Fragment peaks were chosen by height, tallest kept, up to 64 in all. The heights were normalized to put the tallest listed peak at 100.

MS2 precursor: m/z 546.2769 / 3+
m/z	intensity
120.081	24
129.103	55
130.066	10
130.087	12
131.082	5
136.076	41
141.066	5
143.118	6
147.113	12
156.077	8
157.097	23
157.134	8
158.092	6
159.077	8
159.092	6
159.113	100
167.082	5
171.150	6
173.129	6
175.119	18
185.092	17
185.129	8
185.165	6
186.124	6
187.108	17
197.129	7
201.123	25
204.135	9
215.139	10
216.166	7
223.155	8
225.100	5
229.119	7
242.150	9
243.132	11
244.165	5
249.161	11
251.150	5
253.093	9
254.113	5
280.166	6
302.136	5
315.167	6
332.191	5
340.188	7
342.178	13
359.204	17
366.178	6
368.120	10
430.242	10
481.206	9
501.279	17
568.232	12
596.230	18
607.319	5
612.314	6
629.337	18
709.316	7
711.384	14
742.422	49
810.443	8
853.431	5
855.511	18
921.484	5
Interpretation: SVDIDDHILQAAPSR, 0.90
Formula: C69H113N21O25
Mass error: -7.8 ppm
Matched intensity: 39%
Cleavages seen: 9 of 14
Observed mass: 1635.809 Da
Peptide ends: one end was not made by the enzyme
Residues the ladder does not order: S1-V2, I4-H7, P13-S14
Labelled peaks:
ion	m/z
a2	159.11
y7	742.42
y1	175.12
y6	629.34
y8	855.51
b2	187.11
y5	501.28
y3	359.20
y3-NH3	342.18
y4	430.24
DDH internal	368.12
IDDH internal	481.21
y6-NH3	612.31
y1-NH3	158.09
DHI internal	366.18
b3	302.14

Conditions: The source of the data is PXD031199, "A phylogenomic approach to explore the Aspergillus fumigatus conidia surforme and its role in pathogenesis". Sample conditions: material: conidial surface peptides (trypsin shaving); medium: potato dextrose agar. Digestion of the proteins employed trypsin. The instrument in this experiment was Q Exactive HF.